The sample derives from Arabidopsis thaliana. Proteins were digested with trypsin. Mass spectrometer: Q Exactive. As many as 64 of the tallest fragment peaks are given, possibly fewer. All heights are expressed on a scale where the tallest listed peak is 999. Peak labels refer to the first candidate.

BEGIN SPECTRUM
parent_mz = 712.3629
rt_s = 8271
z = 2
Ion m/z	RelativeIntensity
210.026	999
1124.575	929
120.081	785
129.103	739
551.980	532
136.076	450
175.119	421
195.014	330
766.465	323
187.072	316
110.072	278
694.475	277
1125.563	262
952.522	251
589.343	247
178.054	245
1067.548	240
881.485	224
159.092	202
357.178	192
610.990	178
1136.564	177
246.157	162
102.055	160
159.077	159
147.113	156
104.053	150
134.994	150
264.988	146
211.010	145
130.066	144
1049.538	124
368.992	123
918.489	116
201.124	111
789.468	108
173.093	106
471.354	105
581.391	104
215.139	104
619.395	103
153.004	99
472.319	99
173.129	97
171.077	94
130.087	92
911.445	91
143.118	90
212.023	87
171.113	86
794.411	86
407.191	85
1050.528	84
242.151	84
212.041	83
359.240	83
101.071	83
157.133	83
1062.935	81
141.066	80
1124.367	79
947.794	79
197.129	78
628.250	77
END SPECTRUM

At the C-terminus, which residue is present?
Arginine, symbol R.

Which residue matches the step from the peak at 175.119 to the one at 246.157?
The observed gap, 71.038, agrees with the residue mass of alanine (A), 71.037.

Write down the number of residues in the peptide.
13 residues long.

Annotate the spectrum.
1124.575 [y10]; 120.081 [F immonium]; 175.119 [y1]; 766.465 [y6]; 187.072 [b2]; 952.522 [y8]; 1067.548 [y9]; 881.485 [y7]; 357.178 [b4]; 246.157 [y2]; 159.077 [a2]; 1049.538 [y9-H2O]; 619.395 [y5]; 472.319 [y4]; 1050.528 [y9-NH3]; 242.151 [int AIG]; 359.240 [y3]

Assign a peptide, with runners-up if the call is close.
1. DAIGDADFFLIAR	near certain